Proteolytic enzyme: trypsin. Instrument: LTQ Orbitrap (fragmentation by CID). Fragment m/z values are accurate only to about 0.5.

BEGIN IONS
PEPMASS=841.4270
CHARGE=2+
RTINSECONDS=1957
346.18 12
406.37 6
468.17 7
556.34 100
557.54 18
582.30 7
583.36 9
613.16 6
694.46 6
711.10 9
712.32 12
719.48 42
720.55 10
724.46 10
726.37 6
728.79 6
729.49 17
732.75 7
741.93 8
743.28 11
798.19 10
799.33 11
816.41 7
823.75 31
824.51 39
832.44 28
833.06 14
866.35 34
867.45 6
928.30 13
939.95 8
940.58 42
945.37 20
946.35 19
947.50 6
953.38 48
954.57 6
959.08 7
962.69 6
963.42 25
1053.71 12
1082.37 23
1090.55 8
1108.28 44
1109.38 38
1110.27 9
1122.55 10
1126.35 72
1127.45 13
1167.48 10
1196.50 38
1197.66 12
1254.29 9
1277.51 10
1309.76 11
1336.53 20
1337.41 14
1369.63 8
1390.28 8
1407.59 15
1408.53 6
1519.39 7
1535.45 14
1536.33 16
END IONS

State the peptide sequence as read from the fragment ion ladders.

Precursor m/z = 841.4270, charge = 2+, neutral mass = 1680.839 Da.

Reading the y ions from the C-terminus, with water plus a proton (19.018) as the start:
y? 346.18: +327.16 = unidentified residues
y? 556.34: +210.16 = perhaps L/I + P (order unknown)
y? 719.48: +163.14 = Y
y? 866.35: +146.87 = F
y? 953.38: +87.03 = S
y? 1082.37: +128.99 = E
y? 1196.50: +114.13 = N
y? 1309.76: +113.26 = L/I
Going from the last y ion to the whole peptide (MH+): 372.09 = perhaps W + W

b fragments, read from the N-terminus, starting with one proton (1.007):
b? 729.49: +728.48 = unidentified residues
b? 816.41: +86.92 = S
b? 963.42: +147.01 = F
b? 1126.35: +162.93 = Y
b? 1336.53: +210.18 = perhaps L/I + P (order unknown)
b? 1407.59: +71.06 = A
b? 1535.45: +127.86 = K/Q
From the final b ion to the full peptide (MH+, water subtracted): 128.39 = K/Q

So far the sequence reads {372.09}LNESFY{210.18}A(K/Q)(K/Q), with masses in place of the unread parts. L stands for leucine or isoleucine, which have the same mass.

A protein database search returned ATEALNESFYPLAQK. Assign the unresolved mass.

ATEA weighs 372.164, for the gap of 372.09.
PL weighs 210.137, for the gap of 210.18.
Its calculated mass is 1680.836 Da, and the precursor gives 1680.839.

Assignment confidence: 99%
Ions assigned: 346.18 -> y3, 468.17 -> b5-H2O, 556.34 -> y5, 582.30 -> b6-H2O, 583.36 -> b6-NH3, 711.10 -> b7-H2O, 712.32 -> b7-NH3, 719.48 -> y6, 720.55 -> y6 M+1, 729.49 -> b7, 798.19 -> b8-H2O, 799.33 -> b8-NH3, 816.41 -> b8, 832.44 -> precursor-H2O++, 866.35 -> y7, 867.45 -> y7 M+1, 945.37 -> b9-H2O, 953.38 -> y8, 954.57 -> y8 M+1, 963.42 -> b9, 1082.37 -> y9, 1108.28 -> b10-H2O, 1109.38 -> b10-H2O M+1, 1126.35 -> b10, 1127.45 -> b10 M+1, 1196.50 -> y10, 1197.66 -> y10 M+1, 1309.76 -> y11, 1336.53 -> b12, 1337.41 -> b12 M+1, 1407.59 -> b13, 1408.53 -> b13 M+1, 1535.45 -> b14, 1536.33 -> b14 M+1